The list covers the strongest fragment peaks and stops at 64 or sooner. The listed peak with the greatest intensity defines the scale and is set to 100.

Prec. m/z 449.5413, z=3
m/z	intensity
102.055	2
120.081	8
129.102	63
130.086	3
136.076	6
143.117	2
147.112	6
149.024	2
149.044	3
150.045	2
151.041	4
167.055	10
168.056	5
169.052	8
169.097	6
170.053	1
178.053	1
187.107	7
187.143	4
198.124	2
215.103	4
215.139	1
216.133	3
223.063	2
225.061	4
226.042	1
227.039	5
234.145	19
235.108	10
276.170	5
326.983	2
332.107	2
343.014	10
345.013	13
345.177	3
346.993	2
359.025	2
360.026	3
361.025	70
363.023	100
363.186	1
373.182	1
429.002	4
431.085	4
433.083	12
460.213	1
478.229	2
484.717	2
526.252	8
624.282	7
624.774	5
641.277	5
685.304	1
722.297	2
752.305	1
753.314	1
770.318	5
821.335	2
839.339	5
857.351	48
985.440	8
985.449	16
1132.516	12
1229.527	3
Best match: VDFKSEDYESK [99%]
PTMs: none; Formula: C59H87N13O23; Bonds covered: 10 of 10
Assigned peaks: 102.055 (E immonium) | 120.081 (F immonium) | 129.102 (y1-18) | 130.086 (y1-17) | 136.076 (Y immonium) | 147.112 (y1) | 187.107 (a2) | 215.103 (b2) | 216.133 (y2-18) | 234.145 (y2) | 332.107 (internal-SED) | 345.177 (y3-18) | 363.186 (y3) | 478.229 (internal-DFKS) | 484.717 (y8-17^2) | 526.252 (y4) | 624.282 (y10^2) | 641.277 (y5) | 752.305 (y6-18) | 770.318 (y6) | 839.339 (y7-18) | 857.351 (y7) | 985.449 (y8) | 1132.516 (y9) | 1229.527 (y10-18)

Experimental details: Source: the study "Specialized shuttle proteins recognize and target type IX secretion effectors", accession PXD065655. Sample species: Flavobacterium johnsoniae. Digestion enzyme: trypsin. MS/MS acquired on Q Exactive Plus. Processing: isotope clusters collapsed and converted to charge 1; other peaks left as measured.